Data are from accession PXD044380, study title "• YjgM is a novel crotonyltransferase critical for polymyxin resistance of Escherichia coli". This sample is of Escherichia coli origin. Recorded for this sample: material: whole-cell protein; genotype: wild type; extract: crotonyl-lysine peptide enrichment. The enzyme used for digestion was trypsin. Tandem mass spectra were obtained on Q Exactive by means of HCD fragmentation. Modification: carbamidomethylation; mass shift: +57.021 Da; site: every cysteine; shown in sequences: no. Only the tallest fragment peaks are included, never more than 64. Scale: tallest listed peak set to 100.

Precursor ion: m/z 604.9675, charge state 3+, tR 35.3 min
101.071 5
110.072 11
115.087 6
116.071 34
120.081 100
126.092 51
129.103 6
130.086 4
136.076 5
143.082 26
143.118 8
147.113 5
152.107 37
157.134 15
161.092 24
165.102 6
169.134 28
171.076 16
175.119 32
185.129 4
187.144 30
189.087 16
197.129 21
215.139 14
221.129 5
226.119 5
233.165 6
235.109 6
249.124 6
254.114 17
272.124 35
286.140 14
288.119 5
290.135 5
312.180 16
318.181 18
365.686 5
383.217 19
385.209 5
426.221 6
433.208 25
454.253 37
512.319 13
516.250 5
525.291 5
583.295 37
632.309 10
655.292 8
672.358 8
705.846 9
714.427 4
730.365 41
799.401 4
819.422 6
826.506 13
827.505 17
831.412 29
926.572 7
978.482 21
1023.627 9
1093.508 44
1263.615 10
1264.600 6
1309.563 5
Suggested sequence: STTLFK[+42.0106]DFTFEAAHR (confidence 99%)
Monoisotopic mass: 1811.8842 Da
Precursor mass error: -2.0 ppm
Bond coverage: 13 of 14
Assignments: 110.072 imm(H) | 115.087 AA-CO internal | 120.081 imm(F) | 126.092 imm(K(ac)-NH3) | 143.082 AA internal | 143.118 imm(K(ac)) | 161.092 a2+ | 171.076 b2-H2O+ | 175.119 y1+ | 187.144 TL-CO internal | 189.087 b2+ | 197.129 TL-H2O internal | 215.139 TL internal | 221.129 FT-CO internal | 249.124 FT internal | 272.124 b3-H2O+ | 286.140 K[+42.0106]D internal | 290.135 b3+ | 312.180 y2+ | 318.181 FK[+42.0106] internal | 365.686 y6++ | 383.217 y3+ | 385.209 b4-H2O+ | 433.208 FK[+42.0106]D internal | 454.253 y4+ | 583.295 y5+ | 632.309 y10++ | 705.846 y11++ | 730.365 y6+ | 831.412 y7+ | 978.482 y8+ | 1093.508 y9+ | 1263.615 y10+